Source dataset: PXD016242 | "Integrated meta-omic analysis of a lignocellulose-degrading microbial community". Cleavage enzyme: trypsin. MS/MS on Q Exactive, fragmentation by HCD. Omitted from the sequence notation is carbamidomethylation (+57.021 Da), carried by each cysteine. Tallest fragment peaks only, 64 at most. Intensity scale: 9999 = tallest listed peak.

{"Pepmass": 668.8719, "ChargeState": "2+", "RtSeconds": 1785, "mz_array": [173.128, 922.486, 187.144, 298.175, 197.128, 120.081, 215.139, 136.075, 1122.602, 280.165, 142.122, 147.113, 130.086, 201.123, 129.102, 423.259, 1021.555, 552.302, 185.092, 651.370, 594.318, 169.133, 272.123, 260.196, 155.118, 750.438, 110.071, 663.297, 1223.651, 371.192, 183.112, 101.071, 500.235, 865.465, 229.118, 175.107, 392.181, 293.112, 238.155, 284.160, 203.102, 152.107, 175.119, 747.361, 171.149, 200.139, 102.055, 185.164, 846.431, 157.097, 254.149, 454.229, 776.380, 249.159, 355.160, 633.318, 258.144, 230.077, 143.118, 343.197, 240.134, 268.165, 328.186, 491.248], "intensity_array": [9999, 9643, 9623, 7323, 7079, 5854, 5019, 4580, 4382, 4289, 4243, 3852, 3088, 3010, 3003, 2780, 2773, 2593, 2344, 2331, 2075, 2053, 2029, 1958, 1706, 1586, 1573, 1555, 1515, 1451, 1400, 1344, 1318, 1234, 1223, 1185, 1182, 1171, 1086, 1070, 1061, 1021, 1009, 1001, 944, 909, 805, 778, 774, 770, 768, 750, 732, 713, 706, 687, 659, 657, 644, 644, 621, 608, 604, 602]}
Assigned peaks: 102.055 immonium E | 129.102 y1-H2O | 130.086 y1-NH3 | 136.075 immonium Y | 147.113 y1 | 157.097 internal VG | 173.128 internal TV-CO | 175.107 internal TT-CO | 183.112 internal TV-H2O | 185.092 internal TT-H2O | 187.144 a2 | 197.128 b2-H2O | 201.123 internal TV | 203.102 internal TT | 215.139 b2 | 229.118 internal VE | 240.134 internal TVG-H2O | 258.144 internal TVG | 260.196 y2 | 272.123 internal VGD | 293.112 internal EY | 298.175 b3-H2O | 328.186 internal VVE | 371.192 internal VGDV | 392.181 internal VEY | 423.259 y3 | 491.248 internal VVEY | 552.302 y4 | 651.370 y5 | 750.438 y6 | 865.465 y7 | 922.486 y8 | 1021.555 y9 | 1122.602 y10 | 1223.651 y11
Peptide candidates: {"ITTVGDVVEYIK": "99%"}
Monoisotopic mass: 1335.7286 Da
Error: +0.5 ppm
Cleavages seen: 11 of 11
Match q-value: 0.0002
Source protein: Acyl carrier protein (acpP, A3DDY8)
Residues: 60-71
Organism: Acetivibrio thermocellus
Observed mass: 1335.729 Da
Order not shown by the fragments: none